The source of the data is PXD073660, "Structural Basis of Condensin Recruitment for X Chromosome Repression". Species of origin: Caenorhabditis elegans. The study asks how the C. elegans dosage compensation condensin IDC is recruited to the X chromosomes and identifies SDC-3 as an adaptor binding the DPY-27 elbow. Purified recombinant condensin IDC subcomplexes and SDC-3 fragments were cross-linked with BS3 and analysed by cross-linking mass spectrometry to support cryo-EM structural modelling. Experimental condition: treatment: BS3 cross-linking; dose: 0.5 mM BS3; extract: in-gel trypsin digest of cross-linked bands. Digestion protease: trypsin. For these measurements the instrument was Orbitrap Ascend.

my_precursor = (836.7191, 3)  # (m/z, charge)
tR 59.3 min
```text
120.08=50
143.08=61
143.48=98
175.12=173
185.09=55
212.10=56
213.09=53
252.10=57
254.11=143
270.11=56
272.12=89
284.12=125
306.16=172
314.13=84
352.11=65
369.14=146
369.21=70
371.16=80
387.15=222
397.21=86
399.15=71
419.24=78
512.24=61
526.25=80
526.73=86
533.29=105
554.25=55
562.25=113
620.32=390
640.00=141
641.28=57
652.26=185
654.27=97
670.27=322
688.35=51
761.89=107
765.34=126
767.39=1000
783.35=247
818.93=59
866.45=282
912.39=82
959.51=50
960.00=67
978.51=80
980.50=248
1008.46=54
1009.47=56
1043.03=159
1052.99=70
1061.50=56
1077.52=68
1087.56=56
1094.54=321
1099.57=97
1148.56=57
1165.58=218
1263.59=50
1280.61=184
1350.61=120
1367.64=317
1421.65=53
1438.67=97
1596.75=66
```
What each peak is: 175.12 y1, 306.16 y2, 419.24 y3, 533.29 y4, 620.32 y5, 767.39 y6, 866.45 y7, 980.50 y8, 1094.54 y9, 1165.58 y10, 1280.61 y11, 1367.64 y12, 1438.67 y13, 1596.75 y15, 1061.50 y20 2+, 272.12 b2, 387.15 b3, 670.27 b6, 783.35 b7, 912.39 b8, 1077.52 y9-NH3, 1148.56 y10-NH3, 1350.61 y12-NH3, 1421.65 y13-NH3, 1052.99 y20-NH3 2+, 254.11 b2-H2O, 369.14 b3-H2O, 652.26 b6-H2O, 765.34 b7-H2O, 185.09 int(DP-CO), 213.09 int(DP), 284.12 int(PDA), 397.21 int(PDAI), 399.15 int(DPDA), 526.25 int(PDAIE), 120.08 Imm-F
Assignment: [Acetyl]-TQDPDAIEGTASDANNVFSNLMR
Confidence: good
Elemental formula: C103H162N30O41S
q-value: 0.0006
Protein match: Condensin complex subunit dpy-26 (dpy-26, G5EGE9)
Residues: 1208-1230
Organism: Caenorhabditis elegans